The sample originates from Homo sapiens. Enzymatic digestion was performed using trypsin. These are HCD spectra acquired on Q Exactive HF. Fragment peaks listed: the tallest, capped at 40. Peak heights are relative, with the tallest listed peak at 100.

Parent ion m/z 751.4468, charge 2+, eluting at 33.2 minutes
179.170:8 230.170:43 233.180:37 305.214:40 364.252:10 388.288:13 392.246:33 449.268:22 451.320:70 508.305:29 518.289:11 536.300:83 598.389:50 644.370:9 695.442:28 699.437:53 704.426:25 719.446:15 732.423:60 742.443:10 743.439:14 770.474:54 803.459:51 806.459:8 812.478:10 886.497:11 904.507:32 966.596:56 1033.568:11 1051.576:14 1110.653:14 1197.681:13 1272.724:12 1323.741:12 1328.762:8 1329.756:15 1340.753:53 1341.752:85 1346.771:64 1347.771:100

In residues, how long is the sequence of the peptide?
Number of residues: 9.

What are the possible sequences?
[+304.2071]-SGSPVATFK[+304.2071]
Probability: 0.99
Alternatives: none close

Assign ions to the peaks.
y1 451.320
y2 598.389
y3 699.437
y4 770.474
y6 966.596
y8 1110.653
b1 392.246
b2 449.268
b3 536.300
b5 732.423
b6 803.459
b7 904.507
b8 1051.576
b3-H2O 518.289
b7-H2O 886.497
b8-H2O 1033.568
a1 364.252
a3 508.305
a5 704.426
precursor-H2O^2 742.443
whole tag 305.214

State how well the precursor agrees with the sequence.
m/z (calc) = 751.4471; error = -0.5 ppm.